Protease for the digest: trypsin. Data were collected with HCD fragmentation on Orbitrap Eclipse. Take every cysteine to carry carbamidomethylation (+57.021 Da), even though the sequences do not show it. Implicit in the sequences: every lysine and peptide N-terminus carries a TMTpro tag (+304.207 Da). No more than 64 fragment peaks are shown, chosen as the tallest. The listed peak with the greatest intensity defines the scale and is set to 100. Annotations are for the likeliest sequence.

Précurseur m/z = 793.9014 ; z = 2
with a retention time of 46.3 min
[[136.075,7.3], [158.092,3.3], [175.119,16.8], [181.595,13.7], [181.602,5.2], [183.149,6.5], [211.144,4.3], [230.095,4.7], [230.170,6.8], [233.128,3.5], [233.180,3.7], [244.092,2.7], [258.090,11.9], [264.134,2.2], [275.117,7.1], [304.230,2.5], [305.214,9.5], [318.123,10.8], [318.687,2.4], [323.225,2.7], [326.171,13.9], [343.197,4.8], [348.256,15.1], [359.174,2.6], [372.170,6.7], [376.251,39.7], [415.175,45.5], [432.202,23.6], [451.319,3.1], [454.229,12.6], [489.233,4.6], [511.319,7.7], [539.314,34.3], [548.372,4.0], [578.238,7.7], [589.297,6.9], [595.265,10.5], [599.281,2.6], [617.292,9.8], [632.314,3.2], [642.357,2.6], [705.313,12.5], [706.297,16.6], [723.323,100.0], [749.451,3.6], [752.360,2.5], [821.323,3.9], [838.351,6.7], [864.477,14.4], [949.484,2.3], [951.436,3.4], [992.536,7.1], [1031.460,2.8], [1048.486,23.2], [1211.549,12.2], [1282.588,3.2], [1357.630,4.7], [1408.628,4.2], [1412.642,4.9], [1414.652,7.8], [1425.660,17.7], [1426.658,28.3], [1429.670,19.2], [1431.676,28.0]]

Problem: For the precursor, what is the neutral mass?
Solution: The calculation (m/z − 1.00728) × 2 returns 1585.788 Da.

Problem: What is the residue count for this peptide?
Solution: 10 residues.

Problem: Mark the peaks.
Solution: y1 +R = 175.119, y3 +PC = 432.202, y4 +Y = 595.265, y5 +Q = 723.323, y6 +D = 838.351, y7 +I = 951.436, y8 +P = 1048.486, y9 +Y = 1211.549, b1 +A = 376.251, b2 +Y = 539.314, b4 +PI = 749.451, b5 +D = 864.477, b6 +Q = 992.536, y1-NH3 = 158.092, y2-NH3 = 318.123, y3-NH3 = 415.175, y4-NH3 = 578.238, y5-NH3 = 706.297, y6-NH3 = 821.323, y8-NH3 = 1031.460, a1 = 348.256, a2 = 511.319, internal PI-CO = 183.149, internal PI = 211.144, internal PC-CO = 230.095, internal DQ = 244.092, internal PC = 258.090, internal PID = 326.171, internal PIDQ = 454.229, internal YPID = 489.233, internal PIDQY = 617.292, immonium Y = 136.075, intact tag = 305.214

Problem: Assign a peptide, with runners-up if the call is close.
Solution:
1. AYPIDQYPCR [near certain, 99%]

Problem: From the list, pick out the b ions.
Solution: b1, b2, b4, b5 and b6.

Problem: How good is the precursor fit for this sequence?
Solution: With a calculated m/z of 793.9015, the error comes to -0.1 ppm.